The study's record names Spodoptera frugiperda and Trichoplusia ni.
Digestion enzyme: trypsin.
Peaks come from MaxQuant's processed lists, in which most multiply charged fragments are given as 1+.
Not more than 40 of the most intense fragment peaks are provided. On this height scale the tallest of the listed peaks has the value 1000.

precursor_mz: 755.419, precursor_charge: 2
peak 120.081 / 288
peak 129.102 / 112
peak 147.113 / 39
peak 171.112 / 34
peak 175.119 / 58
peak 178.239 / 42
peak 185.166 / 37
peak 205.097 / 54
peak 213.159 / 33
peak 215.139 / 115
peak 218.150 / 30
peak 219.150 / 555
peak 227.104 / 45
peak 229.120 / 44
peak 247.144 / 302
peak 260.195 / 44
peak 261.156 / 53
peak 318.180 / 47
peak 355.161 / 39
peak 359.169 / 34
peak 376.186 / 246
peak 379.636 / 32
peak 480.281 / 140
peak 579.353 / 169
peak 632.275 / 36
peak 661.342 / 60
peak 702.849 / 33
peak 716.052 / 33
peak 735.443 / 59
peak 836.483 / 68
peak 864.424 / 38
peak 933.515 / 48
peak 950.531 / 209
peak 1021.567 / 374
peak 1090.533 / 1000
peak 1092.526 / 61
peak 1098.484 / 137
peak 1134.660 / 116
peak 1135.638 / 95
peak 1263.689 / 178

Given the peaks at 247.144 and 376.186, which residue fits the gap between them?
A gap of 129.042 fits glutamate (E), residue mass 129.043.

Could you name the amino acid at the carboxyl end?
K, that is, lysine.

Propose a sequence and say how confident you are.
FVELANTGVVGYIK - 99%

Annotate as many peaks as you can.
- imm(F), 120.081
- y1-H2O, 129.102
- y1, 147.113
- a2, 219.150
- internal VE, 229.120
- b2, 247.144
- y2, 260.195
- b3, 376.186
- y4, 480.281
- y5, 579.353
- y7, 735.443
- y8, 836.483
- y9-NH3, 933.515
- y9, 950.531
- y10, 1021.567
- y11, 1134.660
- y12, 1263.689

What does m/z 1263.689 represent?
The ion observed at m/z 1263.689 is y12. It represents the last 12 residues (ELANTGVVGYIK), charge 1+.

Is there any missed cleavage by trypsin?
It has none.

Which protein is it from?
Carboxypeptidase D-like isoform X1 (LOC113502763, A0A7E5WJC2, Trichoplusia ni), residues 1095 to 1108.